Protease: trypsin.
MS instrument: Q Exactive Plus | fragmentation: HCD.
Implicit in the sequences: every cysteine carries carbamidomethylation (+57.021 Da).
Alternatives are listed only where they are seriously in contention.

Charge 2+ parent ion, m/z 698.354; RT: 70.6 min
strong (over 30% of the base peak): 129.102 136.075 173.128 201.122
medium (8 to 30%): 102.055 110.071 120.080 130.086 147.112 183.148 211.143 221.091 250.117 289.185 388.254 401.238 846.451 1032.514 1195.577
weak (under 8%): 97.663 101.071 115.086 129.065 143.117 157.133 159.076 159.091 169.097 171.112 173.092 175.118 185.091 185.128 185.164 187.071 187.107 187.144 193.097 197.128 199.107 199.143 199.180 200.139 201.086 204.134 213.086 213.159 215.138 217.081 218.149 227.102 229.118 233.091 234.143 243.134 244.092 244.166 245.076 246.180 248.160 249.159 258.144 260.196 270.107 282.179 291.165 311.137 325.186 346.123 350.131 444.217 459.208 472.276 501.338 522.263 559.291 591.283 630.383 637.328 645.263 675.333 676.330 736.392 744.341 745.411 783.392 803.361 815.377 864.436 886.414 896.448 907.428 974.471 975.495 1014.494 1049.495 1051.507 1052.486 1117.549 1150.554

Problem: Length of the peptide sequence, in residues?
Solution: Peptide length = 13 residues.

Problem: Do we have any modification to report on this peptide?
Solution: No modifications to list.

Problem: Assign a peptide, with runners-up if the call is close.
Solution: SLYGETDEIVAAK
P(correct): 0.99

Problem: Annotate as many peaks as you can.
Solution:
y1	147.112
y2	218.149
y3	289.185
y4	388.254
y5	501.338
y6	630.383
y7	745.411
y8	846.451
y9	975.495
y10	1032.514
y11	1195.577
b2	201.122
y1-H2O	129.102
y1-NH3	130.086
y2-H2O	200.139
a2	173.128
internal-VA-CO	143.117
internal-GE-CO	159.076
internal-VA	171.112
internal-IV-CO	185.164
internal-GE	187.071
internal-YG-CO	193.097
internal-IV	213.159
internal-EI-CO	215.138
internal-TD	217.081
internal-YG	221.091
internal-EI	243.134
internal-DE	245.076
internal-ETD	346.123
internal-YGE	350.131
internal-TDEI	459.208
E immonium	102.055
Y immonium	136.075

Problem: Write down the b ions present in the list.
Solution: b2.

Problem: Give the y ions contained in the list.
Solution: y1, y2, y3, y4, y5, y6, y7, y8, y9, y10 and y11.

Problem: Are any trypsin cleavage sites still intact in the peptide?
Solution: Missed cleavages: none.